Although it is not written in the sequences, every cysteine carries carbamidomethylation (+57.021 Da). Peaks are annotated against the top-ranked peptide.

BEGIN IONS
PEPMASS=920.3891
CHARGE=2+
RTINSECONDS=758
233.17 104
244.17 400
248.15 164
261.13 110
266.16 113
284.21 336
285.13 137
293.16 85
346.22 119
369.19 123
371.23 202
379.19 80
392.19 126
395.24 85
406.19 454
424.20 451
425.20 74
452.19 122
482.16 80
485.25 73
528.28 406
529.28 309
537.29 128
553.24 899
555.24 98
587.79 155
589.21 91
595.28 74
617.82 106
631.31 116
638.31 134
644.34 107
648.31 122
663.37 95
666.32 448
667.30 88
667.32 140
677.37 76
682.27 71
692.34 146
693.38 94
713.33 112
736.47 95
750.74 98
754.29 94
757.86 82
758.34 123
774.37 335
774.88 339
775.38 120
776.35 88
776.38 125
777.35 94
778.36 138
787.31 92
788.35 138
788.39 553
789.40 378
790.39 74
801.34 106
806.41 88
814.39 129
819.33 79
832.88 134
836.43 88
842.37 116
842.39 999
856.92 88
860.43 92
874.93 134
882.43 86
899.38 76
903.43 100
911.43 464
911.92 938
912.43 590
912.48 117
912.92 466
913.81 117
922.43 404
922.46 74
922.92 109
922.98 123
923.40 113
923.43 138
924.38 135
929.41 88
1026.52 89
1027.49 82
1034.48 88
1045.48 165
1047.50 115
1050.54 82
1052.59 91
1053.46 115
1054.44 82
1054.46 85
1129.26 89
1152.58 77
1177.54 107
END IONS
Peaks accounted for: y2-H2O 266.16, y2 284.21, b2 293.16, y3-H2O 395.24, b3-H2O 406.19, b3 424.20, b3+i 425.20, y4 528.28, b4 553.24, y9(2+) 587.79, a5 638.31, y10(2+) 644.34, b5-H2O 648.31, b5 666.32, b5+i 667.30, y12(2+) 774.37, y6 788.39, y7-H2O 899.38, precursor-H2O(2+) 911.43, b7 923.43, b8-H2O 1034.48, y8 1045.48
ID: EYMEIEQEPYN[Deamidated]EHK
Reliability: fairly confident
Mods: deamidation on N11
Mass error: -1.8 ppm
Cleavages seen: 9 of 13
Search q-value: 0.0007
Protein match: ATP-dependent bile acid permease (YBT1, P32386)
Location: 1355-1368
Protein's organism: Saccharomyces cerevisiae
Measured neutral mass: 1838.764 Da
Order not fixed by the main ion series: E1-Y2, P9-Y10, N11-E12, H13-K14

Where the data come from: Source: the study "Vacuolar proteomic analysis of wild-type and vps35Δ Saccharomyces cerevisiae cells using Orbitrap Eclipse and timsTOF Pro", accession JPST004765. The sample was prepared from Saccharomyces cerevisiae. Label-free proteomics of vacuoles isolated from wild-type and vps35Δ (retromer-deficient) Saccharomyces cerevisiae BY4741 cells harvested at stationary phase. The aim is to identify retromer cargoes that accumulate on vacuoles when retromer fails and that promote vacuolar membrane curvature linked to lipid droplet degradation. Recorded for this sample: strain: BY4741; material: isolated vacuoles; genotype: vps35 deletion; time: stationary phase. Digestion enzyme: trypsin. Low-resolution MS/MS; allow 0.5 m/z on fragment masses.